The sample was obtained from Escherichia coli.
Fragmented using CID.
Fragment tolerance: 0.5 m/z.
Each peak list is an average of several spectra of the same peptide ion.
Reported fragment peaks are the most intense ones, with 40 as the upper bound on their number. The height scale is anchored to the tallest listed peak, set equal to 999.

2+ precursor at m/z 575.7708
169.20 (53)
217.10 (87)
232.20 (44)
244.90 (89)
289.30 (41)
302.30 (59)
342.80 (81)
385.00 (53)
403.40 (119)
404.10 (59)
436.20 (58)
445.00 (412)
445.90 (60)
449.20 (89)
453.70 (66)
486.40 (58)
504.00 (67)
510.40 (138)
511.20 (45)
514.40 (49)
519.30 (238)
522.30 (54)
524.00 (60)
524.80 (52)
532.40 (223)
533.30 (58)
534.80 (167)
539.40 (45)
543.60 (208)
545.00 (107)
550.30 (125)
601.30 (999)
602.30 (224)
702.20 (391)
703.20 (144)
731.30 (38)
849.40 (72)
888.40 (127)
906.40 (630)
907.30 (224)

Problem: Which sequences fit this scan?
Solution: LMGM[+15.9949]TPTGNGR
Confidence in the match: 0.99
Alternative assignments: none

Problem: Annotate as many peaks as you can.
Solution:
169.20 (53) unknown
217.10 (87) a(2)
232.20 (44) y(2)
244.90 (89) b(2)
289.30 (41) unknown
302.30 (59) b(3)
342.80 (81) y(7)-H2O^2+
385.00 (53) unknown
403.40 (119) y(4)
404.10 (59) unknown
436.20 (58) unknown
445.00 (412) y(9)-H2O^2+
445.90 (60) unknown
449.20 (89) b(4)
453.70 (66) y(9)^2+
486.40 (58) y(5)-H2O
504.00 (67) unknown
510.40 (138) y(10)-H2O^2+
511.20 (45) unknown
514.40 (49) unknown
519.30 (238) y(10)^2+
522.30 (54) a(5)
524.00 (60) unknown
524.80 (52) unknown
532.40 (223) b(5)-H2O
533.30 (58) b(5)-H2O iso1
534.80 (167) unknown
539.40 (45) unknown
543.60 (208) unknown
545.00 (107) unknown
550.30 (125) b(5)
601.30 (999) y(6)
602.30 (224) y(6) iso1
702.20 (391) y(7)
703.20 (144) y(7) iso1
731.30 (38) unknown
849.40 (72) y(8)
888.40 (127) y(9)-H2O
906.40 (630) y(9)
907.30 (224) y(9) iso1

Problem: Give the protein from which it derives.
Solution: Metalloprotease TldD (tldD, P0AGG8), residues 341 to 351.

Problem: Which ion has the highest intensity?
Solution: m/z 601.30, ion y(6), the last 6 residues (PTGNGR), charge 1+.

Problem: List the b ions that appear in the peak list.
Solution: b2, b3, b4 and b5.

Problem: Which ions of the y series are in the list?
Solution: y2, y4, y6, y7, y8, y9 and y10.